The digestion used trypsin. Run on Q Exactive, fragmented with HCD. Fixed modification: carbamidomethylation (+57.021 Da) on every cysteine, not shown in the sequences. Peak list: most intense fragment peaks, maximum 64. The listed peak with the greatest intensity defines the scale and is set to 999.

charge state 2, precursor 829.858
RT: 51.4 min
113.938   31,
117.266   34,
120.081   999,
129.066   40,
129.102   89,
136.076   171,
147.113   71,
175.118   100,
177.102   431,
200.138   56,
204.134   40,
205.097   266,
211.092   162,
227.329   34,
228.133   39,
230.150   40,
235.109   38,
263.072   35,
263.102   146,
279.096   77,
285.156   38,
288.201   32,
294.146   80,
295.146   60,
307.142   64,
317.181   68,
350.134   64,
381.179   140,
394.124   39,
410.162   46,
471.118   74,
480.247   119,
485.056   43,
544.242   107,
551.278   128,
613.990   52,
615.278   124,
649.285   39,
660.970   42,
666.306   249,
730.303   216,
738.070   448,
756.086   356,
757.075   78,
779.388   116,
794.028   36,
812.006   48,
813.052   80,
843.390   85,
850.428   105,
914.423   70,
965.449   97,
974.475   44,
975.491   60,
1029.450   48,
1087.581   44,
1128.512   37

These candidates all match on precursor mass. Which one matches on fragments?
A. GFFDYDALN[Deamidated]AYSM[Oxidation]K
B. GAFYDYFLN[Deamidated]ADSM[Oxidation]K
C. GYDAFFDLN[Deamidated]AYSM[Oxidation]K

Best fit: A
Compare the matched b and y ions: 10 for A, 4 for B and 7 for C.

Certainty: firm
Matched peaks:
ion	m/z
Imm-F	120.081
a2	177.102
b2	205.097
y6-CH4SO	666.306
y6	730.303
Imm-Y	136.076
internal FD	263.102
y3	381.179
y5-CH4SO	551.278
y5	615.278
y4-CH4SO	480.247
y7-CH4SO	779.388
y4	544.242
y8-CH4SO	850.428
y9-CH4SO	965.449
y1-H2O	129.102
y7	843.390
y2	294.146
internal DY	279.096
y1	147.113
y8	914.423
y3-CH4SO	317.181
internal YDA	350.134
internal FF	295.146
y9	1029.450
y2-CH4SO	230.150
internal DYD	394.124
internal AY	235.109
y10-CH4SO	1128.512